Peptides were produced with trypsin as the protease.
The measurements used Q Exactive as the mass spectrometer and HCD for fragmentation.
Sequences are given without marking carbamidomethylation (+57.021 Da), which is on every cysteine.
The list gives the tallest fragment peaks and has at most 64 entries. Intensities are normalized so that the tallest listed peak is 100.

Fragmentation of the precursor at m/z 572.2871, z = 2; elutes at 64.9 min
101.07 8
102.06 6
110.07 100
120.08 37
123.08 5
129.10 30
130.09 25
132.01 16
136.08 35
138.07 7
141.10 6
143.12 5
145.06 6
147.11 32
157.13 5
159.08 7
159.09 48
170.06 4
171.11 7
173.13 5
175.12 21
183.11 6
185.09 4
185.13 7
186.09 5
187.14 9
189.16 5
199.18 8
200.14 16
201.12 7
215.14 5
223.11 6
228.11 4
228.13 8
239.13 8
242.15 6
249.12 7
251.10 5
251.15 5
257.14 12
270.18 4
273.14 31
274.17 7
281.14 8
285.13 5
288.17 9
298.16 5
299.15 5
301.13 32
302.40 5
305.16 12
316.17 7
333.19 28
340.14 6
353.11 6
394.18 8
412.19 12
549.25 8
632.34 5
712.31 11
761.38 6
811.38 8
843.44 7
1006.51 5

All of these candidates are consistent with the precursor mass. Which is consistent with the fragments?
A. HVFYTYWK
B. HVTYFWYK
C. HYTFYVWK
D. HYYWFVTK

Choice C, HYTFYVWK. The counts of b and y ions that match are 5 for A, 2 for B, 8 for C and 4 for D.

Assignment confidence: almost certain
Matched peaks: {"y1+": 147.11, "y2+": 333.19, "y6+": 843.44, "y7+": 1006.51, "b2+": 301.13, "b4+": 549.25, "b5+": 712.31, "b6+": 811.38, "y1-H2O+": 129.10, "y1-NH3+": 130.09, "y2-NH3+": 316.17, "a2+": 273.14, "TF internal": 249.12, "YTF-H2O internal": 394.18, "YTF internal": 412.19, "Imm-H": 110.07, "Imm-F": 120.08, "Imm-Y": 136.08, "Imm-W": 159.09}